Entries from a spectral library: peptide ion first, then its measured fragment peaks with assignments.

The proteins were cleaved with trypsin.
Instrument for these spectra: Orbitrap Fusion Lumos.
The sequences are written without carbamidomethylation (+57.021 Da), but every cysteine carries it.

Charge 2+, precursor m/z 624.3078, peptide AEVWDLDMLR
	(102.055 4) [imm E]
	(104.053 1) [imm M]
	(120.081 9)
	(127.087 7)
	(130.065 2)
	(132.081 2)
	(147.112 1)
	(155.081 6)
	(159.092 15) [imm W]
	(170.060 1)
	(173.092 32) [a2]
	(175.119 10) [y1]
	(185.129 1)
	(187.087 3)
	(201.087 69) [b2]
	(201.123 3) [internal EV-CO]
	(219.080 3) [internal DM-CO]
	(219.149 4)
	(229.093 2)
	(229.118 1) [internal EV]
	(233.165 7)
	(247.074 3) [internal DM]
	(247.143 2)
	(258.160 8) [internal VW-CO]
	(261.159 3)
	(285.087 3)
	(286.155 6) [internal VW]
	(288.203 4) [y2]
	(300.154 9) [b3]
	(302.113 5) [internal WD]
	(313.186 1)
	(343.179 1)
	(344.143 2) [internal DLD]
	(347.229 1)
	(360.158 2) [internal LDM]
	(362.171 11)
	(375.203 1)
	(384.224 2)
	(388.255 1)
	(401.181 4) [internal VWD]
	(413.216 1)
	(419.243 22) [y3]
	(459.293 2)
	(460.299 3)
	(486.233 3) [b4]
	(517.245 2) [y4-NH3]
	(530.224 2) [internal EVWD]
	(534.270 14) [y4]
	(573.379 2)
	(643.411 2)
	(644.415 6)
	(647.354 41) [y5]
	(745.351 2) [y6-NH3]
	(757.501 2)
	(762.381 73) [y6]
	(862.489 2)
	(930.449 1) [y7-H2O]
	(931.432 9) [y7-NH3]
	(948.459 100) [y7]
	(975.571 2)
	(985.584 1)
	(986.586 4)
	(1047.529 35) [y8]
	(1158.559 2) [y9-H2O]
Probability: 0.99

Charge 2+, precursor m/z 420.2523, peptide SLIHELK
	(110.071 15) [imm H]
	(120.081 2)
	(128.106 2)
	(129.102 14) [y1-H2O]
	(130.086 11) [y1-NH3]
	(136.075 7)
	(141.102 2)
	(146.064 2)
	(147.113 14) [y1]
	(155.118 2)
	(159.091 2)
	(166.061 4)
	(173.128 100) [a2]
	(175.119 4)
	(181.098 2)
	(199.180 4)
	(200.139 26)
	(201.123 17) [b2]
	(212.103 2)
	(223.155 3) [internal IH-CO]
	(228.134 2)
	(234.123 2)
	(239.114 6) [internal HE-CO]
	(249.099 5) [internal HE-H2O]
	(251.150 18) [internal IH]
	(260.196 9) [y2]
	(267.108 27) [internal HE]
	(275.125 4)
	(295.103 1)
	(298.661 1)
	(307.176 4)
	(324.144 2)
	(326.171 2)
	(352.198 2)
	(362.183 14) [internal IHE-H2O]
	(364.233 2) [internal LIH]
	(371.228 17) [y3-H2O]
	(376.739 3) [y6++]
	(380.192 40) [internal IHE]
	(386.183 3)
	(389.238 14) [y3]
	(398.203 3)
	(402.247 2)
	(404.191 2)
	(408.189 3)
	(423.272 2) [a4]
	(451.267 7) [b4]
	(465.282 2)
	(493.277 10) [internal LIHE]
	(508.285 6) [y4-H2O]
	(516.293 5)
	(526.298 52) [y4]
	(541.252 1)
	(552.317 2) [a5]
	(556.319 2)
	(562.297 1) [b5-H2O]
	(580.309 7) [b5]
	(596.315 3)
	(613.340 32)
	(621.373 3) [y5-H2O]
	(639.381 47) [y5]
	(676.346 3)
	(752.467 2) [y6]
	(839.500 5) [p]
Probability: 0.99

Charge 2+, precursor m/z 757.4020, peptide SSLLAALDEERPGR
	(120.081 20)
	(129.102 1)
	(157.061 2) [b2-H2O]
	(175.071 2) [b2]
	(175.119 3) [y1]
	(202.082 2)
	(203.066 4)
	(207.112 2)
	(235.107 3)
	(270.145 9) [b3-H2O]
	(272.133 1)
	(288.156 7) [b3]
	(329.192 6) [y3]
	(332.123 1)
	(350.134 3)
	(401.237 2) [b4]
	(419.155 2)
	(432.165 2)
	(437.164 1)
	(449.191 6)
	(472.275 2) [b5]
	(485.295 2) [y4]
	(562.276 4)
	(587.275 1)
	(603.205 1)
	(649.307 18)
	(670.377 1) [y12++]
	(726.354 1) [y6-NH3]
	(743.377 9) [y6]
	(747.311 1)
	(764.334 21)
	(815.387 1)
	(841.375 3) [y7-NH3]
	(858.401 2) [y7]
	(877.417 11)
	(886.421 1)
	(915.459 1)
	(946.423 2)
	(954.462 2) [y8-NH3]
	(957.464 2)
	(964.448 14)
	(971.492 2) [y8]
	(982.494 1)
	(1025.499 4) [y9-NH3]
	(1042.524 3) [y9]
	(1053.533 1)
	(1061.466 4)
	(1078.493 10)
	(1096.541 4) [y10-NH3]
	(1113.562 3) [y10]
	(1113.570 2)
	(1148.494 3)
	(1149.514 1)
	(1165.525 11)
	(1185.603 2) [b11]
	(1226.654 4) [y11]
	(1312.601 1)
	(1357.697 1)
	(1495.793 3)
	(1513.793 100) [p]
Probability: 0.99

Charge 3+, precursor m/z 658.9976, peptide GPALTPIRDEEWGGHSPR
	(110.070 3) [imm H]
	(127.086 16) [a2]
	(129.101 2)
	(141.101 2) [internal PA-CO]
	(155.081 17) [b2]
	(156.076 2)
	(159.091 3) [imm W]
	(169.097 3) [internal PA]
	(175.118 2) [y1]
	(178.213 3)
	(187.144 3) [internal LT-CO]
	(198.122 2) [a3]
	(215.137 2) [internal LT]
	(226.118 18) [b3]
	(238.117 1)
	(255.145 2) [y2-NH3]
	(272.170 3) [y2]
	(294.179 2)
	(305.655 2) [y6++]
	(309.156 2)
	(311.208 7) [a4]
	(327.166 3)
	(339.204 3) [b4]
	(359.203 4) [y3]
	(374.712 2)
	(390.184 2) [y7-NH3++]
	(395.227 2) [b8-NH3++]
	(398.693 2) [y7++]
	(412.254 2) [a5]
	(440.247 2) [b5]
	(444.721 2)
	(496.267 1) [y4]
	(546.262 1)
	(553.281 2) [y5]
	(610.304 11) [y6]
	(640.327 2)
	(653.327 2) [p-NH3+++]
	(751.359 2)
	(769.031 2)
	(809.880 2) [y14-H2O++]
	(841.399 2)
	(888.429 4)
	(889.448 1)
	(902.960 2)
	(911.265 2)
	(911.949 7)
	(925.418 5) [y8]
	(975.544 2)
	(1054.483 2) [y9]
	(1067.536 2)
	(1091.558 1)
	(1169.501 2) [y10]
	(1179.601 5) [b11]
	(1517.708 10) [y13-H2O]
	(1535.731 100) [y13]
	(1591.750 28)
	(1619.768 6) [y14-NH3]
	(1636.781 79) [y14]
	(1731.841 7) [y15-H2O]
	(1749.863 54) [y15]
	(1802.886 9) [y16-H2O]
	(1820.901 55) [y16]
	(1939.945 3)
	(1974.956 18)
Probability: 0.99

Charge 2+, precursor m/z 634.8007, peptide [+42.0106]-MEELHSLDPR
	(102.055 2) [imm E]
	(110.071 8) [imm H]
	(120.081 1)
	(146.063 2) [a1]
	(174.058 3) [b1]
	(175.119 10) [y1]
	(185.128 1)
	(225.098 2) [internal HS]
	(228.134 2)
	(251.150 2) [internal LH]
	(254.160 2) [y2-H2O]
	(255.144 4) [y2-NH3]
	(256.167 2)
	(259.092 6) [internal EE]
	(272.171 100) [y2]
	(288.202 1)
	(303.100 6) [b2]
	(327.201 1)
	(375.202 3)
	(432.142 10) [b3]
	(435.198 3)
	(453.208 14) [internal HSLD]
	(545.227 3) [b4]
	(566.293 3)
	(587.313 3) [y5]
	(654.289 2) [a5]
	(682.284 8) [b5]
	(695.336 1)
	(715.373 2)
	(724.373 5) [y6]
	(751.306 2) [b6-H2O]
	(769.315 5) [b6]
	(824.374 2)
	(828.454 3)
	(837.455 2) [y7]
	(864.389 3) [b7-H2O]
	(882.392 1) [b7]
	(941.535 2)
	(966.495 1) [y8]
	(979.419 4) [b8-H2O]
	(997.428 20) [b8]
Probability: 0.99

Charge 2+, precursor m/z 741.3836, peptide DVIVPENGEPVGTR
	(175.119 1) [y1]
	(178.190 1)
	(185.164 2)
	(187.107 10) [a2]
	(199.108 2) [internal PE-CO]
	(215.102 26) [b2]
	(227.102 3) [internal PE]
	(283.166 2)
	(300.192 1) [a3]
	(328.186 29) [b3]
	(333.186 1) [y3]
	(341.146 1) [internal PEN]
	(427.255 1) [b4]
	(512.282 2) [y5-NH3]
	(527.209 2) [internal PENGE]
	(529.312 12) [y5]
	(715.372 4) [y7]
	(723.327 1)
	(829.414 11) [y8]
	(958.455 7) [y9]
	(1037.505 1) [y10-H2O]
	(1038.493 4)
	(1039.469 2)
	(1055.510 100) [y10]
	(1154.576 10) [y11]
Probability: 0.99